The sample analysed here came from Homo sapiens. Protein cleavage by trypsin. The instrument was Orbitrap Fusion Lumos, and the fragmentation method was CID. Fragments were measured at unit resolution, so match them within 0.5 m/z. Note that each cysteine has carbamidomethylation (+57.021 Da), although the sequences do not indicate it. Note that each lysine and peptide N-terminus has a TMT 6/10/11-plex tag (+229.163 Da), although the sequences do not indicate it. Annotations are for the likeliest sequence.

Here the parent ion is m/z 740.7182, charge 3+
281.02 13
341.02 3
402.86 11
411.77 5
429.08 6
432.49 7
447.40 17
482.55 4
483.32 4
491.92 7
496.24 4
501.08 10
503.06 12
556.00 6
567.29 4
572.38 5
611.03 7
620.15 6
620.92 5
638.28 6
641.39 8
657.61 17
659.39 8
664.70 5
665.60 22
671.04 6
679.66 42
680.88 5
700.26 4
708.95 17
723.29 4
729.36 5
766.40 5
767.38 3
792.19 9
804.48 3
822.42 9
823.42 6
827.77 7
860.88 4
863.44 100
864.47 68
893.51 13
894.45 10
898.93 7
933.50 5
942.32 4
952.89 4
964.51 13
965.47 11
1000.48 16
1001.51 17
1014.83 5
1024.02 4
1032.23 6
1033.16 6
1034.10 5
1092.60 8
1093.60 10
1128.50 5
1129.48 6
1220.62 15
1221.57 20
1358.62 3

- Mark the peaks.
  b7^2+	447.40
b3-H2O	483.32
y4	496.24
y9^2+	501.08
y5	567.29
b4	572.38
b10^2+	611.03
y6	638.28
b5-H2O	641.39
b5	659.39
b11^2+	679.66
y7	766.40
y7 iso1	767.38
b13^2+	792.19
b6-H2O	804.48
b6	822.42
b6 iso1	823.42
y8	863.44
y8 iso1	864.47
b7	893.51
b8	964.51
y9	1000.48
b9	1092.60
y10	1128.50
b10	1220.62

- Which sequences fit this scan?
  SLAASYAAQQHPQAAASYR (high, 99%)